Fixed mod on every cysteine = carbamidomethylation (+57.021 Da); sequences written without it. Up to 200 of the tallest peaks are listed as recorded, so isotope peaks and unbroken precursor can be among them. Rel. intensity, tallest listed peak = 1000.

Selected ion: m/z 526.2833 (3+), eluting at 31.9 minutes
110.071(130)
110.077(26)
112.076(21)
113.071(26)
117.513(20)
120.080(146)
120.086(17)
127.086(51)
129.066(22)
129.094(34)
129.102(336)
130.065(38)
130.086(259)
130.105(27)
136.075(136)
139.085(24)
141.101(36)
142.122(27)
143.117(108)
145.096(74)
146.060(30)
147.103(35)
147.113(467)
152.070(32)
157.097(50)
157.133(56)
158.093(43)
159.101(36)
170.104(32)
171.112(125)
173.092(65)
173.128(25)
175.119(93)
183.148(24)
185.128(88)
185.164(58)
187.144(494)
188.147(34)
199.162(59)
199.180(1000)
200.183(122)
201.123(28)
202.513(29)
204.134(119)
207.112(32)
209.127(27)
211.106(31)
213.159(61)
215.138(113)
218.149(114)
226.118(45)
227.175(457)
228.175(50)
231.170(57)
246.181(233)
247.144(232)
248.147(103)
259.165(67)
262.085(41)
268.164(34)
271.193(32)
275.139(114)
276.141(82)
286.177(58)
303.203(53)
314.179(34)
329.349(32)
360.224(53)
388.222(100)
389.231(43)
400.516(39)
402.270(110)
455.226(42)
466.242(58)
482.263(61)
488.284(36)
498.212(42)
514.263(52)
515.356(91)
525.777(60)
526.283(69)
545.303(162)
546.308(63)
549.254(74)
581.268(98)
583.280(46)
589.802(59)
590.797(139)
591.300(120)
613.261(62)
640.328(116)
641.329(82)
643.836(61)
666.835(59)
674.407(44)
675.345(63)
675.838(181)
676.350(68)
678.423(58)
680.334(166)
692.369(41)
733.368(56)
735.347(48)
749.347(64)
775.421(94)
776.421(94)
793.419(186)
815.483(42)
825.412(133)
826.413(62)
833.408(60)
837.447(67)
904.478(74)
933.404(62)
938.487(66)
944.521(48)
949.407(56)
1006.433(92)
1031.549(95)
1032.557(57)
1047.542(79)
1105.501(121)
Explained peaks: 199.180: a2 | 147.113: y1 | 227.175: b2 | 129.102: y1-H2O | 130.086: y1-NH3 | 246.181: y2 | 675.838: y12^2 | 136.075: imm Y | 110.071: imm H | 200.183: a2+i | 640.328: y11^2 | 402.270: y4 | 1031.549: y9 | 515.356: y5 | 526.283: precursor^3 | 589.802: y10^2 | 666.835: y12-H2O^2 | 286.177: IAT internal | 678.423: y6 | 1032.557: y9+i | 944.521: y8 | 815.483: y7 | 268.164: IAT-H2O internal | 130.105: y1-H2O+i | 173.128: y3^2
Top candidate: IIATM(ox)SEHYIGVVK
Probability: 0.99
Close rivals: none in contention
Mods: oxidation on M5 | Calculated mass: 1575.8331 Da | Intensity explained: 39% | Cleavages seen: 12 of 13 | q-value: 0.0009 | From protein: LUD domain-containing protein (HMP0721_2472, E6MKD6) | Protein positions: 109-122 | Protein's organism: Pseudoramibacter alactolyticus | Observed mass: 1575.828 Da

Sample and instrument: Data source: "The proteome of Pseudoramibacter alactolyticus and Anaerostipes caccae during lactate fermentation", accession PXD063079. The study covers Anaerostipes caccae and Pseudoramibacter alactolyticus. The sample: material: cells; time: mid-exponential phase. Peptides were generated by digestion with trypsin. Instrument = Q Exactive; fragmentation = HCD.